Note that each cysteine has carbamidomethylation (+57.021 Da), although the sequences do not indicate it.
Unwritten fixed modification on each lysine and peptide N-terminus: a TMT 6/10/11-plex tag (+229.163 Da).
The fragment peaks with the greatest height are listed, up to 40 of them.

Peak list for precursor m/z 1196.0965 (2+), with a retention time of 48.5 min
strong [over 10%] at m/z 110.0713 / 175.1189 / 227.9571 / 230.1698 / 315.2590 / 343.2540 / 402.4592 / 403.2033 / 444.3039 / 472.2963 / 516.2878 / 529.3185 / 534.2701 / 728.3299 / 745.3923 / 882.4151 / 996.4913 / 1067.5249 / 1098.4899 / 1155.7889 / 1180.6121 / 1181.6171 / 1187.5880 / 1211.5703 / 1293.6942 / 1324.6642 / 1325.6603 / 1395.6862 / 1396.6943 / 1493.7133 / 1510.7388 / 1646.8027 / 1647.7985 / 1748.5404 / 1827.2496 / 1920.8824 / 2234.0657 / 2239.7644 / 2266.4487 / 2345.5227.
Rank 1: IEGTDHNAIISEHNDLGNGR (firm, 99%)
Elemental formula: C96[13C]4H160N31[15N]O36
Calculated mass: 2390.1778 Da
Share of listed intensity explained: 70%
Bond coverage: 12 of 19
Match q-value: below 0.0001
Species: Drosophila melanogaster
Residues whose order the peaks leave open: T4-D5, H6-N7, S11-E12, H13-D15, G17-G19
Ions assigned: [(110.0713, "imm H"), (175.1189, "y1"), (230.1698, "tag ion"), (315.2590, "a1"), (343.2540, "b1"), (403.2033, "y4"), (444.3039, "a2"), (472.2963, "b2"), (516.2878, "y5"), (529.3185, "b3"), (728.3299, "y7-NH3"), (745.3923, "b5"), (882.4151, "y8"), (996.4913, "b7"), (1067.5249, "b8"), (1098.4899, "y10"), (1180.6121, "b9"), (1181.6171, "b9 isotope"), (1187.5880, "parent-NH3 2+"), (1211.5703, "y11"), (1293.6942, "b10"), (1324.6642, "y12"), (1325.6603, "y12 isotope"), (1395.6862, "y13")]

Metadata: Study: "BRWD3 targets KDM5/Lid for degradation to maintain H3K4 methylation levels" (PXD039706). This sample is of Drosophila melanogaster origin. The sample: material: embryos; time: 18-24 h after egg laying; extract: anti-HA immunoprecipitation; mixed conditions: BRWD3-HA IP and Oregon-R control IP, 3 replicates each. The digesting enzyme was trypsin. Peptides were fragmented with HCD and the spectra were recorded on Orbitrap Fusion.